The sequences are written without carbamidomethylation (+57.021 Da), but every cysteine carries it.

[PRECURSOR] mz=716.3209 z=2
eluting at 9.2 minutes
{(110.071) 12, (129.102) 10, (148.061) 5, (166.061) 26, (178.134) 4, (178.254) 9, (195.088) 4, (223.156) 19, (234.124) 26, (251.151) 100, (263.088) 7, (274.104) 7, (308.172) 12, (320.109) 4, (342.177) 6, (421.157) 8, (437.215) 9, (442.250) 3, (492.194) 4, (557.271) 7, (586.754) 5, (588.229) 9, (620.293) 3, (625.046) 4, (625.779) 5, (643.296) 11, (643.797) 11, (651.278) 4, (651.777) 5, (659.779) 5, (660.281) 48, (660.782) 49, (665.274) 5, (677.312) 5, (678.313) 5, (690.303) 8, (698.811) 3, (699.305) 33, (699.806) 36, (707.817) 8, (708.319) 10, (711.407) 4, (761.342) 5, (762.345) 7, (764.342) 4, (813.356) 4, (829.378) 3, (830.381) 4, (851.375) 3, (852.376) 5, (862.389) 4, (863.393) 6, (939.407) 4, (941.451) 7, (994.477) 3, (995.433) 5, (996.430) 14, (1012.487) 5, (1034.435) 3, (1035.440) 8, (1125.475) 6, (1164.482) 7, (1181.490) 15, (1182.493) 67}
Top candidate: LHGEGSSSGKATGDE
Conf.: 99%
Molecular formula: C56H90N18O26
Calculated mass: 1430.6274 Da
Precursor error: -0.1 ppm
Cleavages seen: 13 of 14
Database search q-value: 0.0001
Neutral mass: 1430.627 Da
Order not fixed by the main ion series: G5-S6
Identified fragments: immonium H = 110.07 | y1 = 148.06 | a2 = 223.16 | b2 = 251.15 | y2 = 263.09 | internal EGS = 274.10 | b3 = 308.17 | y3 = 320.11 | y4 = 421.16 | b4 = 437.22 | y5 = 492.19 | y6 = 620.29 | y14++ = 659.78 | y7-NH3 = 660.28 | y7 = 677.31 | y8 = 764.34 | y9 = 851.38 | y11 = 995.43 | y13 = 1181.49

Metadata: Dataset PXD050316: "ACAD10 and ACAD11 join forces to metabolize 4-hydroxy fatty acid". Sample organism: Homo sapiens. Conditions of this sample: material: cell lysate affinity pull-down; extract: anti-HA pull-down. Digestion protease: Glu-C. Acquisition details: instrument Orbitrap Fusion Lumos, fragmentation HCD.